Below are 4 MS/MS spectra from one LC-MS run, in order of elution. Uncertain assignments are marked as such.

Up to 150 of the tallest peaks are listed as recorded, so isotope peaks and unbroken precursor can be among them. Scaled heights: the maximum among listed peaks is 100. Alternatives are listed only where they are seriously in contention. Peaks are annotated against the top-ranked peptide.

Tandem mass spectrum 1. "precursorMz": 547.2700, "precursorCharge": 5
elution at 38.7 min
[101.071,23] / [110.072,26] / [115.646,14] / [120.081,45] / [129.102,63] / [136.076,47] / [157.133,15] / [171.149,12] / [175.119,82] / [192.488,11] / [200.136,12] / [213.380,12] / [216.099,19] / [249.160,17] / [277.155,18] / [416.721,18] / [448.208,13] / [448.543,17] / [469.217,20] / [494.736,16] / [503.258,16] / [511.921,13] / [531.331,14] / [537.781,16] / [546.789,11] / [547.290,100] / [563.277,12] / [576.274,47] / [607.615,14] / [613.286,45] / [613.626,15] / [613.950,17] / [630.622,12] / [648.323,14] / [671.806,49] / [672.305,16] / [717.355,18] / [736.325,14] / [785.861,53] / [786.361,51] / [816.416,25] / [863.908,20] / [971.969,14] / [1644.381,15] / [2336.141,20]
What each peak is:
101.071 → imm Q
110.072 → imm H
136.076 → imm Y
157.133 → a2
175.119 → y1
216.099 → internal TN
416.721 → y6^2
448.208 → y10^3
448.543 → y10^3 isotope
563.277 → b5
576.274 → y14^3
671.806 → y10^2
672.305 → y10^2 isotope
736.325 → y11^2
785.861 → y12^2
786.361 → y12^2 isotope
863.908 → y14^2
Top hit: LANYTNLSQGVVEHEEDEESRRR selected as M+1 80%

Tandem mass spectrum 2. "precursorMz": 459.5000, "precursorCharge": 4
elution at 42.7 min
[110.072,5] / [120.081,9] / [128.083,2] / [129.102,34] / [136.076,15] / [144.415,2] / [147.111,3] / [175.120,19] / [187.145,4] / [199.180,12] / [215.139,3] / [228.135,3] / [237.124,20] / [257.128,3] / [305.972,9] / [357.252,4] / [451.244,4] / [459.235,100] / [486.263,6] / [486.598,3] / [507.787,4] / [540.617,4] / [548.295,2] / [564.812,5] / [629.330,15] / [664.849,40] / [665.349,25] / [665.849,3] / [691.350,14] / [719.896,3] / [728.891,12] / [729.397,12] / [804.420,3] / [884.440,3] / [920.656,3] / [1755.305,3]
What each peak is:
136.076 → imm Y
175.120 → y1
187.145 → a2
215.139 → b2
228.135 → internal NL
451.244 → y8^2
486.263 → y13^3
486.598 → y13^3 isotope
507.787 → y9^2
540.617 → y14^3
564.812 → y10^2
629.330 → y11^2
664.849 → y12^2
665.349 → y12^2 isotope
665.849 → y12^2 2nd isotope
719.896 → y13-H2O^2
728.891 → y13^2
729.397 → y13^2 isotope
884.440 → y8-NH3
Top hit: ITYKAENLGEVLRGDR selected as M+1 99%

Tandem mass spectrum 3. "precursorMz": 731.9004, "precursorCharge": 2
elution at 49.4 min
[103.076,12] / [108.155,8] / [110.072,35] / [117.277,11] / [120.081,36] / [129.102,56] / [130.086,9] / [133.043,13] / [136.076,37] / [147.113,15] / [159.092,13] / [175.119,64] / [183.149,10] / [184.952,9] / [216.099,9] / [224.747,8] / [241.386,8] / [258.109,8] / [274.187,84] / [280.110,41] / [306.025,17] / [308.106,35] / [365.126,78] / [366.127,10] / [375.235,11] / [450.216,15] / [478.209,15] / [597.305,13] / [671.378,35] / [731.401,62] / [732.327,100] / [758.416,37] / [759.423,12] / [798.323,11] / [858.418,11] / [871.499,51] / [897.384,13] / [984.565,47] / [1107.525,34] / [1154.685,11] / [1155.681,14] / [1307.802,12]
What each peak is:
120.081 → imm F
133.043 → a1
175.119 → y1
274.187 → y2
280.110 → a2
308.106 → b2
365.126 → b3
366.127 → b3 isotope
450.216 → a4
478.209 → b4
671.378 → y6
731.401 → p^2
758.416 → y7
759.423 → y7 isotope
871.499 → y8
1154.685 → y11
1155.681 → y11 isotope
Top hit: C(cam)FGLLLSPGKDVR selected as M+1 99%

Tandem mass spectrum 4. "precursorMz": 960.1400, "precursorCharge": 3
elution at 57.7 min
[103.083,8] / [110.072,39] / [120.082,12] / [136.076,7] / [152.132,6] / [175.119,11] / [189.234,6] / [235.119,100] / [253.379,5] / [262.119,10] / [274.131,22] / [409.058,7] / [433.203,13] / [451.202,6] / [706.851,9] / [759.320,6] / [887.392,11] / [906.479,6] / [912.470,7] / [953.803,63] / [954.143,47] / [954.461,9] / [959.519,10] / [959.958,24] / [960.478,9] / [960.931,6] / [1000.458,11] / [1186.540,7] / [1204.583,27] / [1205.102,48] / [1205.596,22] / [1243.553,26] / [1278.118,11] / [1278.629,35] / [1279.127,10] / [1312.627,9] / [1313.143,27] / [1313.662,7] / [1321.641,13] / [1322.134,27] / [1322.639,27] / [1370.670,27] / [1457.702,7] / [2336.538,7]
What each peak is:
110.072 → imm H
120.082 → imm F
136.076 → imm Y
175.119 → y1
235.119 → b2
433.203 → y3
451.202 → b4-H2O
706.851 → y11^2
953.803 → p-H2O^3
954.143 → p-H2O^3 isotope
1205.102 → y20^2
1205.596 → y20^2 isotope
1278.629 → y21^2
1279.127 → y21^2 isotope
1313.143 → y22-H2O^2
1322.134 → y22^2
1322.639 → y22^2 isotope
1370.670 → y23^2
Top hit: HPSFPTTQQLNVDRVFALYN(deam)DEER selected as M+1 40%; or HPSFPTTQQLNVDRVFALYNDEER selected as M+2 30%; or HPSFPTTQQLN(deam)VDRVFALYNDEER selected as M+1 10%
Deamidation and a 13C precursor both add about 1 Da.

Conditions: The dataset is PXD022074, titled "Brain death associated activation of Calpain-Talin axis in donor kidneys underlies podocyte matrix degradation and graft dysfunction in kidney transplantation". The material is from Homo sapiens. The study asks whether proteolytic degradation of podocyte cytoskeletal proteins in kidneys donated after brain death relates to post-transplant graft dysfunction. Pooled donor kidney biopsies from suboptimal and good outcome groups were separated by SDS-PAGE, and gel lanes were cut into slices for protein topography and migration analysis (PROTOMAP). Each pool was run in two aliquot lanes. Sample details: run type: fraction series; material: kidney cortex biopsy, pooled; fraction: gel slice 06. Digestion of the proteins employed trypsin. The instrument was Q Exactive HF.